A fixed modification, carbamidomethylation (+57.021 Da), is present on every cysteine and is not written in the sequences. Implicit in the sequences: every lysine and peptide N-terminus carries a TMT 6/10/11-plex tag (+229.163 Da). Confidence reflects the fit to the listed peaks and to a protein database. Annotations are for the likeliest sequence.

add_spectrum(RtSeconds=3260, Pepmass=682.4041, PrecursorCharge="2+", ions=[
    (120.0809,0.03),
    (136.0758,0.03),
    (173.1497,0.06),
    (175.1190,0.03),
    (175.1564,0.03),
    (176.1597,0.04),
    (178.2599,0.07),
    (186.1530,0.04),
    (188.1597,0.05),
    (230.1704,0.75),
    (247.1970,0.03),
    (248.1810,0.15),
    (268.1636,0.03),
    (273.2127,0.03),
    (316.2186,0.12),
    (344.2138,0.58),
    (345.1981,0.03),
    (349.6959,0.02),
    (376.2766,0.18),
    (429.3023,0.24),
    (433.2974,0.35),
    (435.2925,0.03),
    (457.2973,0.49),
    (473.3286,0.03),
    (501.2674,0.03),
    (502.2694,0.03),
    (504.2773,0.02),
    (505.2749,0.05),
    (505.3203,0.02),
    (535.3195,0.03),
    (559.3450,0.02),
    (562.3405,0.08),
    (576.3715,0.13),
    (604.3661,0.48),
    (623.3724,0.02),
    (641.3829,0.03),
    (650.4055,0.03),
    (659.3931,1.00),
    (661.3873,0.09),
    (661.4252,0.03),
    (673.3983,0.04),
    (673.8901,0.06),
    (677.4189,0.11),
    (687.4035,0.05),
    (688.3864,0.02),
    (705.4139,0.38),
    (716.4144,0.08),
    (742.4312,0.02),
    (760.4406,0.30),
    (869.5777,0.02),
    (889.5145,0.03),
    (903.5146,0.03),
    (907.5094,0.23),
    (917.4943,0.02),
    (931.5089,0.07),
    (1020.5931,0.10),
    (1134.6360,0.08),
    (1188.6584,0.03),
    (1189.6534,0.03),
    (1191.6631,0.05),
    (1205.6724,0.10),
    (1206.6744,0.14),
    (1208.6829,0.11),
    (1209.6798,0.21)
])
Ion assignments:
- 376.2766: y1
- 433.2974: y2
- 562.3405: y3
- 659.3931: y4
- 760.4406: y5
- 907.5094: y6
- 1020.5931: y7
- 344.2138: b1
- 457.2973: b2
- 604.3661: b3
- 705.4139: b4
- 931.5089: b6
- 641.3829: y4-H2O
- 742.4312: y5-H2O
- 687.4035: b4-H2O
- 688.3864: b4-NH3
- 316.2186: a1
- 429.3023: a2
- 576.3715: a3
- 677.4189: a4
- 903.5146: a6
- 673.3983: p-H2O++
- 673.8901: p-NH3++
- 120.0809: imm(F)
- 230.1704: cleaved tag
What it could be:
1. NLFTPEGK: near certain
Mods: only the fixed ones | Theoretical neutral mass: 1362.7913 Da | Precursor error: +1.7 ppm | Intensity explained: 75% | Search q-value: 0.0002 | Observed mass: 1362.794 Da | Order not fixed by the main ion series: none

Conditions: This sample is of Cricetulus griseus origin. Sample conditions: tmt channels: CHO-K1-IgG cells, CHL-YN-IgG cells, lung tissue (triplicates); fraction: 12. The peptides result from digestion with trypsin. Precursors were fragmented using HCD; instrument: Orbitrap Fusion Lumos.